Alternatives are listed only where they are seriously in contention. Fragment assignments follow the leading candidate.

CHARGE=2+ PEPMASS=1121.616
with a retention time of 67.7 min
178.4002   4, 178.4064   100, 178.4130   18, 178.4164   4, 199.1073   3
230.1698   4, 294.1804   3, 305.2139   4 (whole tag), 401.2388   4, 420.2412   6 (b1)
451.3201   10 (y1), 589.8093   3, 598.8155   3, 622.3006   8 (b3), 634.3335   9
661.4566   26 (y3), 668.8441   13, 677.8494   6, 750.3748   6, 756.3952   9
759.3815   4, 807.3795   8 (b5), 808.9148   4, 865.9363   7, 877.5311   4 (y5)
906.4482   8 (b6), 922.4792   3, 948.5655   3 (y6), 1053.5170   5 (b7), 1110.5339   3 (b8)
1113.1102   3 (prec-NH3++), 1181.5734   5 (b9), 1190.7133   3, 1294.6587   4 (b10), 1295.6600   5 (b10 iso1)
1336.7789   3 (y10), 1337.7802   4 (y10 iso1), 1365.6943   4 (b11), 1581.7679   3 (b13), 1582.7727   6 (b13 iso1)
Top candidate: [+304.2071]-DSDGQVFGALASEPLK[+304.2071], 99%
Modifications: a TMTpro tag on the N-terminus and a TMTpro tag on K16
Chemical formula: C87[13C]14H162N20[15N]4O32
Cleavages seen: 11 of 15
Protein match: Oxidation resistance protein 1 (OXR1, Q8N573)
Measured neutral mass: 2241.217 Da
Residues whose order the peaks leave open: S2-D3, G4-Q5, S12-E13, P14-L15

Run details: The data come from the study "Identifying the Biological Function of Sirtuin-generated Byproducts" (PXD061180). Organism: Homo sapiens. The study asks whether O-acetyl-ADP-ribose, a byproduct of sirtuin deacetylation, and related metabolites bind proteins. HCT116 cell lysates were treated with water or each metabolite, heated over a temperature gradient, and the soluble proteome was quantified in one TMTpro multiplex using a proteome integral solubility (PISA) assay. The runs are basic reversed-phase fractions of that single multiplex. Experimental condition: strain: HCT116; material: cell lysate; extract: soluble fraction after 48-58 °C heat gradient; multiplexed treatments: water control, O-acetyl-ADP-ribose, ADP-ribose, nicotinamide, NAD, AMP (1 mM each). For digestion, trypsin was used. Precursors were fragmented using HCD; instrument: Orbitrap Fusion Lumos.